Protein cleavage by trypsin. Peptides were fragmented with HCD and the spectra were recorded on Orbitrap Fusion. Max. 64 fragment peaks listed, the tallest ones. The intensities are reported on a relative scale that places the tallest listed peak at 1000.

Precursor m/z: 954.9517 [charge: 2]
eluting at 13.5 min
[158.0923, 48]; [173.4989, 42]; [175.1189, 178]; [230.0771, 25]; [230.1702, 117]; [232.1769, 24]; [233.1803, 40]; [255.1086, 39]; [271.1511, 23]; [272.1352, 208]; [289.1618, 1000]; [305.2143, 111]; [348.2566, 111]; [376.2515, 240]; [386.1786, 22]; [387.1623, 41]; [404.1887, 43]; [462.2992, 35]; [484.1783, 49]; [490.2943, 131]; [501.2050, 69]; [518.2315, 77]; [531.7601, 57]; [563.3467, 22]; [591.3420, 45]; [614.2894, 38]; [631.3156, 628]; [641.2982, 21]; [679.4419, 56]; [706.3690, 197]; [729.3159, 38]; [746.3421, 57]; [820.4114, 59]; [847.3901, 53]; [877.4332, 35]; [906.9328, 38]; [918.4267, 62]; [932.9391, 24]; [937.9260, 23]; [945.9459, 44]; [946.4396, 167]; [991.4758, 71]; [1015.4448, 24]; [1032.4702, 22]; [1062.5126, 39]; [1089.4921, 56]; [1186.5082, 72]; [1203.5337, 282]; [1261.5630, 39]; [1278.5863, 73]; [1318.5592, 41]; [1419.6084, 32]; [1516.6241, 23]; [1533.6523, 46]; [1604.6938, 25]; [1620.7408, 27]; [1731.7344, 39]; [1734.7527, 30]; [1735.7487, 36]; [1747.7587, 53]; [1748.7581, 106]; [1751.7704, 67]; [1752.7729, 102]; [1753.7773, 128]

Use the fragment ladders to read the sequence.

Precursor (2+) at m/z 954.9517: neutral mass 1907.889 Da.

Series: y; read from: C-terminus; start: water plus a proton (19.018):
y1 175.1189: +156.1011 = R
y2 289.1618: +114.0429 = N
y3 404.1887: +115.0269 = D
y4 518.2315: +114.0428 = N
y5 631.3156: +113.0841 = L/I
y6 746.3421: +115.0265 = D
y7 847.3901: +101.0480 = T
y8 918.4267: +71.0366 = A
y9 1032.4702: +114.0435 = N
y10 1089.4921: +57.0219 = G
y11 1203.5337: +114.0416 = N
y12 1318.5592: +115.0255 = D
y13 1419.6084: +101.0492 = T
y14 1533.6523: +114.0439 = N
Between the last y ion and the whole peptide (MH+): 375.24 = A with the terminal +304.21

Reading the b ions from the N-terminus, with a proton (1.007) as the start:
b1 376.2515: +375.2442 = A with the terminal +304.21
b2 490.2943: +114.0428 = N
b3 591.3420: +101.0477 = T
b4 706.3690: +115.0270 = D
b5 820.4114: +114.0424 = N
b6 877.4332: +57.0218 = G
b7 991.4758: +114.0426 = N
b8 1062.5126: +71.0368 = A
b10 1278.5863: +216.0737 = a gap consistent with D + T, or E + S
b? 1620.7408: +342.1545 = a gap of unknown composition
Going from the last b ion to the whole peptide (MH+ minus water): 270.14 = a gap consistent with N + R

Sequence matched: (tmtpro)-ANTDNGNATDINDNR (theoretical mass 1907.889 Da). The masses do not tell L from I, so that choice is not read from the ladders.

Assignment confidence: 99%
Fragment matches: 175.1189 -> y1; 289.1618 -> y2; 404.1887 -> y3; 518.2315 -> y4; 631.3156 -> y5; 746.3421 -> y6; 847.3901 -> y7; 918.4267 -> y8; 1032.4702 -> y9; 1089.4921 -> y10; 1203.5337 -> y11; 1318.5592 -> y12; 1419.6084 -> y13; 1533.6523 -> y14; 376.2515 -> b1; 490.2943 -> b2; 591.3420 -> b3; 706.3690 -> b4; 820.4114 -> b5; 877.4332 -> b6; 991.4758 -> b7; 1062.5126 -> b8; 1278.5863 -> b10; 1620.7408 -> b13; 158.0923 -> y1-NH3; 271.1511 -> y2-H2O; 272.1352 -> y2-NH3; 386.1786 -> y3-H2O; 387.1623 -> y3-NH3; 501.2050 -> y4-NH3; 614.2894 -> y5-NH3; 729.3159 -> y6-NH3; 1015.4448 -> y9-NH3; 1186.5082 -> y11-NH3; 1516.6241 -> y14-NH3; 1261.5630 -> b10-NH3; 348.2566 -> a1; 462.2992 -> a2; 563.3467 -> a3; 945.9459 -> p-H2O++; 946.4396 -> p-NH3++; 230.0771 -> int(DN); 305.2143 -> intact tag